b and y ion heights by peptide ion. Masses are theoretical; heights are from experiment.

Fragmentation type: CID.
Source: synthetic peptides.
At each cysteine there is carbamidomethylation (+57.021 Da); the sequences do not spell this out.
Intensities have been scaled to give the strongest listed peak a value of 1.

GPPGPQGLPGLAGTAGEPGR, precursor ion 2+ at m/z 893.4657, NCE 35
-----
{329.19, 0.100} = y3
{515.26, 0.030} = y5
{534.27, 0.030} = b6
{586.29, 0.020} = y6
{591.29, 0.060} = b7
{687.34, 0.130} = y7
{704.37, 0.240} = b8
{739.39, 0.110} = y16++
{744.36, 0.090} = y8
{801.43, 0.010} = b9
{815.40, 0.110} = y9
{816.43, 0.360} = y18++
{864.96, 0.070} = y19++
{928.48, 0.020} = y10
{971.53, 0.050} = b11
{985.51, 0.030} = y11
{1042.57, 0.050} = b12
{1082.56, 1.000} = y12
{1195.64, 0.050} = y13
{1200.64, 0.020} = b14
{1252.66, 0.120} = y14
{1271.67, 0.020} = b15
{1457.74, 0.110} = b17
{1477.78, 0.030} = y16
{1534.80, 0.060} = y17
{1631.85, 0.120} = y18
-----

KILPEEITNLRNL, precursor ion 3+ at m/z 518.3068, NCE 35
-----
{242.19, 0.010} = b2
{246.14, 0.070} = y2
{258.17, 0.010} = y4++
{315.19, 0.070} = y5++
{355.27, 0.380} = b3
{365.71, 0.200} = y6++
{402.25, 0.420} = y3
{412.25, 0.210} = b7++
{422.26, 0.090} = y7++
{452.32, 0.030} = b4
{462.77, 0.390} = b8++
{486.78, 0.020} = y8++
{551.30, 0.010} = y9++
{576.34, 0.250} = b10++
{581.37, 0.050} = b5
{599.82, 0.340} = y10++
{629.37, 0.440} = y5
{654.39, 0.260} = b11++
{656.37, 0.020} = y11++
{710.41, 0.370} = b6
{711.41, 1.000} = b12++
{712.91, 0.480} = y12++
{730.42, 0.300} = y6
{823.49, 0.220} = b7
{843.50, 0.020} = y7
{924.54, 0.040} = b8
{1038.58, 0.020} = b9
-----

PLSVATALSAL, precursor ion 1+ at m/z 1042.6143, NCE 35
-----
{298.18, 0.040} = b3
{397.24, 0.100} = b4
{403.26, 0.040} = y4
{468.28, 0.200} = b5
{569.33, 0.260} = b6
{575.34, 0.040} = y6
{640.37, 0.300} = b7
{646.38, 0.080} = y7
{745.45, 0.060} = y8
{753.45, 0.800} = b8
{840.48, 0.720} = b9
{911.52, 1.000} = b10
-----

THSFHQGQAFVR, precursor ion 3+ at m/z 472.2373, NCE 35
-----
{175.12, 0.030} = y1
{239.11, 0.190} = b2
{274.19, 0.040} = y2
{305.64, 0.030} = b5++
{326.15, 0.020} = b3
{369.67, 0.150} = b6++
{398.18, 0.060} = b7++
{403.22, 0.080} = y7++
{421.26, 0.080} = y3
{462.21, 0.080} = b8++
{492.29, 0.140} = y4
{497.73, 0.050} = b9++
{545.28, 0.120} = y9++
{571.26, 0.030} = b10++
{588.80, 1.000} = y10++
{610.27, 0.110} = b5
{620.35, 0.080} = y5
{657.33, 0.010} = y11++
{677.37, 0.230} = y6
{805.43, 0.080} = y7
-----

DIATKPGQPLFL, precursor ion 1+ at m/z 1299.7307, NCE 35
-----
{401.20, 0.020} = b4
{489.31, 0.170} = y4
{529.30, 0.030} = b5
{617.37, 0.020} = y5
{626.35, 0.020} = b6
{771.44, 1.000} = y7
{811.43, 0.150} = b8
{899.53, 0.210} = y8
{1000.58, 0.160} = y9
{1021.57, 0.070} = b10
{1071.62, 0.160} = y10
{1168.64, 0.170} = b11
{1184.70, 0.390} = y11
-----

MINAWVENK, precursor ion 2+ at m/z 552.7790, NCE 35
-----
{245.13, 0.180} = b2
{261.16, 0.070} = y2
{359.17, 0.110} = b3
{373.70, 0.020} = y6++
{390.20, 0.120} = y3
{430.21, 0.140} = b4
{430.72, 0.060} = y7++
{487.26, 0.020} = y8++
{489.27, 0.180} = y4
{616.29, 0.110} = b5
{675.35, 0.330} = y5
{715.36, 0.130} = b6
{746.38, 0.220} = y6
{844.40, 0.070} = b7
{860.43, 1.000} = y7
{958.45, 0.030} = b8
{973.51, 0.060} = y8
-----

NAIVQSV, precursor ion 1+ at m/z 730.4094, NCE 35
-----
{299.17, 0.530} = b3
{333.18, 0.290} = y3
{398.24, 0.490} = b4
{432.25, 0.510} = y4
{526.30, 0.550} = b5
{545.33, 0.150} = y5
{613.33, 1.000} = b6
{616.37, 0.020} = y6
-----

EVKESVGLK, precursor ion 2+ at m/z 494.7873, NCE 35
-----
{380.73, 0.020} = y7++
{430.27, 0.050} = y8++
{486.26, 1.000} = b4
{632.36, 0.020} = y6
-----

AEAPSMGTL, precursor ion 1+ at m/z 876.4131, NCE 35
-----
{272.12, 0.020} = b3
{421.21, 0.020} = y4
{456.21, 0.060} = b5
{587.25, 0.360} = b6
{605.30, 1.000} = y6
{644.27, 0.090} = b7
{676.33, 0.500} = y7
{745.32, 0.490} = b8
-----

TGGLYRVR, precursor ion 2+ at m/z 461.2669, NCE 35
-----
{159.08, 0.288} = b2
{175.12, 0.796} = y1
{216.10, 0.712} = b3
{274.19, 0.356} = y2
{297.18, 0.102} = y4++
{324.68, 0.017} = b6++
{329.18, 0.169} = b4
{353.72, 0.153} = y5++
{374.21, 0.153} = b7++
{382.23, 0.475} = y6++
{410.74, 0.491} = y7++
{430.29, 0.305} = y3
{492.25, 0.051} = b5
{593.35, 0.339} = y4
{648.35, 0.678} = b6
{706.44, 0.051} = y5
{747.41, 1.000} = b7
{763.46, 0.068} = y6
{820.48, 0.034} = y7
-----

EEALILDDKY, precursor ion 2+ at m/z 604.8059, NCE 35
-----
{182.08, 0.060} = y1
{259.09, 0.020} = b2
{310.18, 0.040} = y2
{330.13, 0.030} = b3
{425.20, 0.520} = y3
{443.21, 0.050} = b4
{475.76, 0.020} = y8++
{514.27, 0.020} = b9++
{540.23, 0.470} = y4
{556.30, 0.140} = b5
{653.31, 1.000} = y5
{669.38, 0.080} = b6
{766.40, 0.560} = y6
{784.41, 0.050} = b7
{879.48, 0.070} = y7
{899.44, 0.030} = b8
{950.52, 0.110} = y8
{1027.53, 0.130} = b9
-----